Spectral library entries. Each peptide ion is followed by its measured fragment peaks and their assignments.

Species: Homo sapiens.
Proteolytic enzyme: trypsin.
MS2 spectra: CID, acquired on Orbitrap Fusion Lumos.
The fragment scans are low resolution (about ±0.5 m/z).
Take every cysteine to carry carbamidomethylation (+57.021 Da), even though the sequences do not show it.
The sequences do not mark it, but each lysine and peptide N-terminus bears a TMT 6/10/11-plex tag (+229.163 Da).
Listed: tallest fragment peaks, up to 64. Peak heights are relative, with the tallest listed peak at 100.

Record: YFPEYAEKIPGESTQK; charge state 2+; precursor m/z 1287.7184
393.16 / 4 = b1
504.27 / 3 = y2
512.24 / 3 = a2
540.23 / 12 = b2
605.30 / 2 = y3
692.28 / 12 = y4
723.22 / 3 = y9++
766.31 / 6 = b4
800.55 / 3
821.35 / 2 = y5
878.30 / 4 = y6
901.35 / 3 = a5
904.84 / 8 = y12++
929.34 / 7 = b5
941.79 / 3
947.36 / 3
957.37 / 5 = y7-H2O
974.43 / 6
975.37 / 100 = y7
976.35 / 16 = y7 13C
1000.33 / 9 = b6
1017.97 / 24 = y14++
1060.49 / 5
1088.49 / 18 = y8
1091.51 / 25 = y15++
1099.91 / 4 = b15++
1129.41 / 14 = b7
1130.40 / 2 = b7 13C
1146.39 / 2
1172.80 / 3
1199.72 / 2
1207.59 / 4
1208.77 / 13
1209.67 / 9
1210.39 / 6
1239.47 / 3
1244.64 / 9
1255.09 / 6
1256.15 / 3
1259.96 / 4
1265.80 / 19
1266.50 / 4
1269.63 / 6
1278.46 / 3 = p-H2O++
1445.72 / 15 = y9
1446.67 / 4 = y9 13C
1458.72 / 3 = a8
1485.63 / 4
1486.64 / 44 = b8
1487.61 / 8 = b8 13C
1556.75 / 2 = y10-H2O
1571.70 / 9 = a9
1572.61 / 3
1574.75 / 9 = y10
1598.68 / 5
1599.71 / 80 = b9
1600.77 / 23 = b9 13C
1645.77 / 10 = y11
1646.72 / 2 = y11 13C
1808.84 / 8 = y12
1809.89 / 2 = y12 13C
1882.03 / 2
1882.79 / 11 = b12
1883.87 / 2 = b12 13C
Match confidence: 0.90